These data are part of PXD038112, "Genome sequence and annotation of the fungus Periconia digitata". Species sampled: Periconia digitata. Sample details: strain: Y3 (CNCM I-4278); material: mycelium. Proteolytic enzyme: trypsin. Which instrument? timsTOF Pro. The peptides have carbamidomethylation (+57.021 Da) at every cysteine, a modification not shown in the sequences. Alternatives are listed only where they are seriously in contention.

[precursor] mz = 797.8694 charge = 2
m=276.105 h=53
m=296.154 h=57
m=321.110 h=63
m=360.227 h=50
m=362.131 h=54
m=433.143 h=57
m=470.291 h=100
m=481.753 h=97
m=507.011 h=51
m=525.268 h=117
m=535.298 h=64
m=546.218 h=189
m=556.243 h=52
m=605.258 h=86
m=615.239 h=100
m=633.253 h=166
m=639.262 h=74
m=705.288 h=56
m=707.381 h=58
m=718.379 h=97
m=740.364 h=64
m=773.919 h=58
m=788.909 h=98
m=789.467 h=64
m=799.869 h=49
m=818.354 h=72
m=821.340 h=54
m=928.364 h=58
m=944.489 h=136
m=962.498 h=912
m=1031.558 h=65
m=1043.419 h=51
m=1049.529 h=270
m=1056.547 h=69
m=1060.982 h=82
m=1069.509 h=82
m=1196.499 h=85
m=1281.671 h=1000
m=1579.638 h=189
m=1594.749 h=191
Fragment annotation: 535.298 [y4]; 707.381 [y6]; 962.498 [y9]; 481.753 [y9(2+)]; 1049.529 [y10]; 525.268 [y10(2+)]; 740.364 [y14(2+)]; 433.143 [b4]; 546.218 [b5]; 633.253 [b6]; 944.489 [y9-H2O]; 615.239 [b6-H2O]; 1043.419 [b11-NH3]; 276.105 [a3]; 605.258 [a6]; 1594.749 [prec]
Best match: N(deam)GMELSPSATANFVR, 90%
Precursor error: -13.4 ppm; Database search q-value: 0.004; Protein's organism: Periconia digitata; Neutral mass: 1593.724 Da; Stretches of unproven order: G2-E4, P7-A9, T10-A11, N12-R15